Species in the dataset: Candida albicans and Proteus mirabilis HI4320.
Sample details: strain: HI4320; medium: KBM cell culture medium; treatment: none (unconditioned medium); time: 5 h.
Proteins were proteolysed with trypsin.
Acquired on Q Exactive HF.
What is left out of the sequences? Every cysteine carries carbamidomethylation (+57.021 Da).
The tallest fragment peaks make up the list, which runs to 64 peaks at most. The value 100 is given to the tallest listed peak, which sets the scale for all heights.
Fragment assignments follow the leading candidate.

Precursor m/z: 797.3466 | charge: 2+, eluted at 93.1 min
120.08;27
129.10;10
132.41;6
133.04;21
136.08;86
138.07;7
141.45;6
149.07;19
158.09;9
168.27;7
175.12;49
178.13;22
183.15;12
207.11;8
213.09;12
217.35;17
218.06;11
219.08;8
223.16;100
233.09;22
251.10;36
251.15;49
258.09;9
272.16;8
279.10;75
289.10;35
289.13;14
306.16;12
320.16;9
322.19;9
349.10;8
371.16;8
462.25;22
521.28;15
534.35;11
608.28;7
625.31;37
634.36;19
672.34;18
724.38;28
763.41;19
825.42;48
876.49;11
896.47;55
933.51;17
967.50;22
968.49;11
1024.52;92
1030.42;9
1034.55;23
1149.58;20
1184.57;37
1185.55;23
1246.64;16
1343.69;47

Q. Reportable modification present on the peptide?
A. No, none to report.

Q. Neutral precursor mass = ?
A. Take the m/z, subtract 1.00728, multiply what remains by 2, and you get 1592.679 Da.

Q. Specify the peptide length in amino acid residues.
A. The peptide is 14 residues long.

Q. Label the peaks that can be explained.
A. y1 +R (175.12) | y2 +M (306.16) | y4 +GV (462.25) | y5 +Y (625.31) | y6 +V (724.38) | y7 +T (825.42) | y8 +A (896.47) | y9 +A (967.50) | y10 +G (1024.52) | b2 +YD (279.10) | y1-NH3 (158.09) | y2-NH3 (289.13) | y5-NH3 (608.28) | a2 (251.10) | int. CG (218.06) | int. ATV (272.16) | int. CGA (289.10) | int. VYG (320.16) | int. MCG (349.10) | Imm-C(cam) (133.04) | Imm-Y (136.08)

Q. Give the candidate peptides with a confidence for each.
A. YDMCGAATVYGVMR
Conf.: secure
Next best: none in contention
Likely also present: HLPPDTGIEIAFAGR, 2+, precursor 797.42. Ions: b2 (251.15) | y5 (521.28) | y6 (634.36) | y7 (763.41) | y8 (876.49) | y9 (933.51) | y11 (1149.58) | y12 (1246.64) | y13 (1343.69)